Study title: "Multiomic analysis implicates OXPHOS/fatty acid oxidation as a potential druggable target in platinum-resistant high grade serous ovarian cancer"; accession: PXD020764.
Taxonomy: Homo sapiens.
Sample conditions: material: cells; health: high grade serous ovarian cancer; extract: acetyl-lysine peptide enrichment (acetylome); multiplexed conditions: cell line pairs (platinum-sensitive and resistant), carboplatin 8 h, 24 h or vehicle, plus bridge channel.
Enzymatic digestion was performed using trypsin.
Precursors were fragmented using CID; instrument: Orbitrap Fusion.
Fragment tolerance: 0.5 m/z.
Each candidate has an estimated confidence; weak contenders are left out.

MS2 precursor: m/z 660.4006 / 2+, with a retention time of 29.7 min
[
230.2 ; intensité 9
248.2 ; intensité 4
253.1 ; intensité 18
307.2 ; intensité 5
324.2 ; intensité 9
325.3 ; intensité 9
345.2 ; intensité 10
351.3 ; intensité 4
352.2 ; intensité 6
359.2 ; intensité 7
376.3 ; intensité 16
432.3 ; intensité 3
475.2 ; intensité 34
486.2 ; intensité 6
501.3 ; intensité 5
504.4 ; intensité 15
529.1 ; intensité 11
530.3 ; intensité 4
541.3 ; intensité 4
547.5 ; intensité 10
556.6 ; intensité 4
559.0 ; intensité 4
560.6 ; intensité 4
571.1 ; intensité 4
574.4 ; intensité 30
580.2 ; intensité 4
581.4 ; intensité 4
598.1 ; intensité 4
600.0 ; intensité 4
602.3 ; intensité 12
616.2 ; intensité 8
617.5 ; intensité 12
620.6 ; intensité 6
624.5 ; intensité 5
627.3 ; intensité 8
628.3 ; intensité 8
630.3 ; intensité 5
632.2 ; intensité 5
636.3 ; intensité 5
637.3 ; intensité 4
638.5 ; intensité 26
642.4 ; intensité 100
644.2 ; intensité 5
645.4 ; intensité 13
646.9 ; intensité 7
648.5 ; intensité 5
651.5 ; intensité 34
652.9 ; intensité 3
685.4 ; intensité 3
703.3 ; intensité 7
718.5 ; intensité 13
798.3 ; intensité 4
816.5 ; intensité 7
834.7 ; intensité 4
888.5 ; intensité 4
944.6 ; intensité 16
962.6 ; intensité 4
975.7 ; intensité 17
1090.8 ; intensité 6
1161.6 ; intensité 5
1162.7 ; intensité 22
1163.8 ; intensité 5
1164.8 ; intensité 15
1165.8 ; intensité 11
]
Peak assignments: 376.3 y1+ +K(tmt), 504.4 y2+ +Q, 617.5 y3+ +I, 718.5 y4+ +T, 975.7 y6+ +SK(ac), 345.2 b1+ +(tmt)-D, 432.3 b2+ +S, 602.3 b3+ +K(ac), 816.5 b5+ +TI, 944.6 b6+ +Q, 685.4 b4-H2O+, 574.4 a3+, 651.5 p-H2O++
Leading candidate: (tmt)-DSK(ac)TIQK(tmt)
Certainty: 99%
PTMs: a TMT 6/10/11-plex tag on the N-terminus, acetylation on K3 and a TMT 6/10/11-plex tag on K7
Formula: C52[13C]8H104N12[15N]2O18
Precursor error: +0.3 ppm
Explained intensity: 28%
Backbone bonds with an ion: 6 of 6
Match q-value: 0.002
From protein: AF4/FMR2 family member 4 (AFF4, Q9UHB7)
Organism: Homo sapiens
Order not fixed by the main ion series: none